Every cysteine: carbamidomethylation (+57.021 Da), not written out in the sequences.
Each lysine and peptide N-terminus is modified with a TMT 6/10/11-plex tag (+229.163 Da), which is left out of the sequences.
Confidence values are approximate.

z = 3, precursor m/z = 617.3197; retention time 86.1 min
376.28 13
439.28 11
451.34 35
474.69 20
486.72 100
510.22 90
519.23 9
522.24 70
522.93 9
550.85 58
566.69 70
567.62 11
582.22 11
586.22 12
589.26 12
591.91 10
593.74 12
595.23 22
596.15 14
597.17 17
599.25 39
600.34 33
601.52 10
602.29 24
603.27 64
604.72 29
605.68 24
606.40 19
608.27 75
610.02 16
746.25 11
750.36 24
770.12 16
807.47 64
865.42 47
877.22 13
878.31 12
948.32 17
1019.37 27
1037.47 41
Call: ADDAPAMAAGFPFALR - 90%
PTMs: only the fixed ones | Intensity explained: 35% | Bond coverage: 6 of 15 | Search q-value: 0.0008 | Species: Mus musculus | Observed mass: 1848.937 Da | Order not shown by the fragments: A1-A4, P5-A8, P12-F13, A14-R16
Marked peaks: y5+ at 603.27, y6+ at 750.36, y7+ at 807.47, b4+ at 602.29, b8++ at 486.72, b9++ at 522.24, b10++ at 550.85, b13++ at 746.25, y5-NH3+ at 586.22

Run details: Species sampled: Mus musculus. The sample: material: liver; strain: Collaborative Cross inbred strains (mixed); mixed: 10 Collaborative Cross mice of both sexes plus pooled reference channel. Proteolysis: trypsin. Fragmentation: CID; instrument: Orbitrap Fusion Lumos. Fragment m/z values are accurate only to about 0.5.